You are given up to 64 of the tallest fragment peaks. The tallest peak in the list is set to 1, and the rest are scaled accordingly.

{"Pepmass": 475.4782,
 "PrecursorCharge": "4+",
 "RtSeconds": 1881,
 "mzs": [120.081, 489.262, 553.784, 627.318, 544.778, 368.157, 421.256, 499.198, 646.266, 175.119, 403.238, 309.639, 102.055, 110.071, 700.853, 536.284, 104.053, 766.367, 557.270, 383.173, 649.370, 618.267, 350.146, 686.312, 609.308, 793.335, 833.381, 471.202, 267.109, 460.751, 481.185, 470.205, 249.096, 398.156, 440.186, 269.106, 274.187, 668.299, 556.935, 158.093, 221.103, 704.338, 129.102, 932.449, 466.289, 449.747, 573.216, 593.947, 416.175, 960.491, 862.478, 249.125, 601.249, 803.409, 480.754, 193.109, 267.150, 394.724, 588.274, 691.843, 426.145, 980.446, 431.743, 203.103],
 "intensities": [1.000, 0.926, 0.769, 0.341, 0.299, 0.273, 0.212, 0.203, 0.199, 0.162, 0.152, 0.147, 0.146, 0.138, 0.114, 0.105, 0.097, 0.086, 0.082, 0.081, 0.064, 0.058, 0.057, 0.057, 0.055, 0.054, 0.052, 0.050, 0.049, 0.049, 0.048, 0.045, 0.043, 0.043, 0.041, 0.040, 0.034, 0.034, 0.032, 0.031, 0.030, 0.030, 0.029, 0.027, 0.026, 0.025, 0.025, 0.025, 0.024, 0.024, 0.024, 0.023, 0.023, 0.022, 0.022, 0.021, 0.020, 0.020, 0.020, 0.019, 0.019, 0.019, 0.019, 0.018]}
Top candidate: TEHMFFEGDRIDFVR
Estimated confidence: high
PTMs: none; Elemental formula: C85H123N23O25S; Cleavages seen: 13 of 14; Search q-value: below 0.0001; Protein's organism: Akkermansia muciniphila; Observed mass: 1897.884 Da; Order not shown by the fragments: T1-E2
Annotation:
immonium F: 120.08
y8++: 489.26
y9++: 553.78
y10++: 627.32
y9-H2O++: 544.78
b3+: 368.16
y3+: 421.26
b4+: 499.20
b5+: 646.27
y1+: 175.12
y6++: 403.24
immonium E: 102.06
immonium H: 110.07
y11++: 700.85
y4+: 536.28
immonium M: 104.05
y12++: 766.37
y5+: 649.37
a5+: 618.27
b3-H2O+: 350.15
b6+: 793.34
a4+: 471.20
internal EH: 267.11
y7++: 460.75
b4-H2O+: 481.19
internal EH-H2O: 249.10
internal HM: 269.11
y2+: 274.19
y13+++: 556.94
y1-NH3+: 158.09
internal HMF: 416.18
y8-NH3+: 960.49
y8-NH3++: 480.75
y6-NH3++: 394.72
y11-H2O++: 691.84
a2+: 203.10

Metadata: Material from Akkermansia muciniphila ATCC BAA-835 was analysed. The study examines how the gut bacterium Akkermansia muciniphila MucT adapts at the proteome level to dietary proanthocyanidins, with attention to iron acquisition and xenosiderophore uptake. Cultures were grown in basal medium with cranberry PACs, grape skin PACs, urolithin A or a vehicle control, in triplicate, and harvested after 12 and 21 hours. Digested with trypsin. Run on Orbitrap Exploris 480, fragmented with HCD.